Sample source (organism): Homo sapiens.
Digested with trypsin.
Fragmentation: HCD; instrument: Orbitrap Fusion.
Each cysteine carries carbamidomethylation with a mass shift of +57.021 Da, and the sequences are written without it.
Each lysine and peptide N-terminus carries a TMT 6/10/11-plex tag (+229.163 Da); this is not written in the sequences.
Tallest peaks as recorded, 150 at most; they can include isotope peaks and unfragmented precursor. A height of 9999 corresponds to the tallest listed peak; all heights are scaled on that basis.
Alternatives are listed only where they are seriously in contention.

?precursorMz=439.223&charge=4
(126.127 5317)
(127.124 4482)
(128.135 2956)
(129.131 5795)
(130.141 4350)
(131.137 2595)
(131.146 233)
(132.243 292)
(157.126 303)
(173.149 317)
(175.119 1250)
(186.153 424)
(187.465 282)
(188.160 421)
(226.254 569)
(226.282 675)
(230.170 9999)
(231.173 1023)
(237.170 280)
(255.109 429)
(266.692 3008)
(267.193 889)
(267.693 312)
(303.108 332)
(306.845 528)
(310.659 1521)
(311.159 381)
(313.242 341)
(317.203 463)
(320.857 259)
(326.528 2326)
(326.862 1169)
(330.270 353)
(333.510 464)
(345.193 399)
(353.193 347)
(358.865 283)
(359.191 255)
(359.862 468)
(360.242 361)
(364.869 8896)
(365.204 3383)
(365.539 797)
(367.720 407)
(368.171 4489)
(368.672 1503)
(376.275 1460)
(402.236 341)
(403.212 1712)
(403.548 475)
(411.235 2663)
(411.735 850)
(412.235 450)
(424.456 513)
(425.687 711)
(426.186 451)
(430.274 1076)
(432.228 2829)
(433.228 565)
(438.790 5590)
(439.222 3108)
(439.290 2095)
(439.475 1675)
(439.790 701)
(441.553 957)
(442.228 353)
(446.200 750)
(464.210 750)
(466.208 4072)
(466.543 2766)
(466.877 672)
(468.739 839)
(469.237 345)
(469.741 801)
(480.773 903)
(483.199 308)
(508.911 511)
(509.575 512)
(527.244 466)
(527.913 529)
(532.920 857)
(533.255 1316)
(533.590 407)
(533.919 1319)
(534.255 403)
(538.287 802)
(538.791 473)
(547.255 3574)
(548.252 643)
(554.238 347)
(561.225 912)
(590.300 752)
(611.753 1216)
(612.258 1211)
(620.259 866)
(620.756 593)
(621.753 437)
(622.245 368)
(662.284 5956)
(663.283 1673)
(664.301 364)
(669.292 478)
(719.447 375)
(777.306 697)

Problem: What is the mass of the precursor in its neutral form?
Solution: 1752.863 Da. Working: subtract the proton mass 1.00728 from the m/z, then multiply by 4.

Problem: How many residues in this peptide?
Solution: 11 residues long.

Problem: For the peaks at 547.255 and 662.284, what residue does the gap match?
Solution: Observed 115.029, residue mass 115.027, matched to aspartate (D).

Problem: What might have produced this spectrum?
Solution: SDDDDRSSDRK [99%]

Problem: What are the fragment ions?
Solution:
- reporter ion, 126.13
- reporter ion, 127.12
- reporter ion, 128.14
- reporter ion, 129.13
- reporter ion, 130.14
- reporter ion, 131.14
- reporter ion, 131.15
- intact tag, 230.17
- intact tag isotope, 231.17
- y2(2+), 266.69
- y2(2+) isotope, 267.19
- y2(2+) 2nd isotope, 267.69
- b1, 317.20
- y6(3+), 326.53
- y6(3+) isotope, 326.86
- y7(3+), 364.87
- y7(3+) isotope, 365.20
- y7(3+) 2nd isotope, 365.54
- y4(2+), 367.72
- y1, 376.28
- y5-18(2+), 402.24
- y8(3+), 403.21
- y8(3+) isotope, 403.55
- y5(2+), 411.24
- y5(2+) isotope, 411.74
- y5(2+) 2nd isotope, 412.24
- b2, 432.23
- b2 isotope, 433.23
- precursor(4+), 439.22
- precursor(4+) isotope, 439.48
- y9(3+), 441.55
- int(DRSS), 446.20
- y6-17(2+), 480.77
- y7-17(2+), 538.29
- y7-17(2+) isotope, 538.79
- b3, 547.26
- b8(2+), 554.24
- b9(2+), 611.75
- b9(2+) isotope, 612.26
- b4, 662.28
- b4 isotope, 663.28
- b5, 777.31

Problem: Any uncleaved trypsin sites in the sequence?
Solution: Yes, 2; the enzyme did not cut after R6 and R10.

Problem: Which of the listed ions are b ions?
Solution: b1, b2, b3, b4, b5, b8 and b9.

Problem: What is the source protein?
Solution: Nuclear cap-binding protein subunit 1 (NCBP1, Q09161), residues 674 to 684.

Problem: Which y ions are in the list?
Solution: y1, y2, y4, y5, y6, y7, y8 and y9.